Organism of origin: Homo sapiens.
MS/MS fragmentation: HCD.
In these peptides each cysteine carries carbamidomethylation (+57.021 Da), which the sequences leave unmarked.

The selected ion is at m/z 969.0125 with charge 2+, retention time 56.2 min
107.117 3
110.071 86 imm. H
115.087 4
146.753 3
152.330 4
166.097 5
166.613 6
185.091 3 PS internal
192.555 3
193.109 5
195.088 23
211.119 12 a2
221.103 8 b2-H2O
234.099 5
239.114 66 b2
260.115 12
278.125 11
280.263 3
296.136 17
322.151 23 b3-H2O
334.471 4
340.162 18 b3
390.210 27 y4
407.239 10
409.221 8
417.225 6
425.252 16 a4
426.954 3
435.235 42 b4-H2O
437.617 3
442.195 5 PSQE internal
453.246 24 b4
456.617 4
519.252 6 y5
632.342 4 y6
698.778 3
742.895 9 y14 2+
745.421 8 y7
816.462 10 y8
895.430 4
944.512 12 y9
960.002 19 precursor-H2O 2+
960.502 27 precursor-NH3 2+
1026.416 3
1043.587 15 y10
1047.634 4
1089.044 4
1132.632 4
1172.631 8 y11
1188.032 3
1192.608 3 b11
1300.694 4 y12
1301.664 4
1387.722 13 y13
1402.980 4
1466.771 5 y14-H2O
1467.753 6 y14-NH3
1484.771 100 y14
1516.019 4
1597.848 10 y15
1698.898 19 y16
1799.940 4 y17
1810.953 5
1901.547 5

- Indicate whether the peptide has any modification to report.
  None.

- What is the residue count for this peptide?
  The peptide has 18 residues.

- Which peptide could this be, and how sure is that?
  HTTLPSQEVQALLEGTGR
Certainty: confident, 99%

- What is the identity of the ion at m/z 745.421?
  The signal at m/z 745.421 corresponds to y7, namely the last 7 residues (LLEGTGR), charge 1+.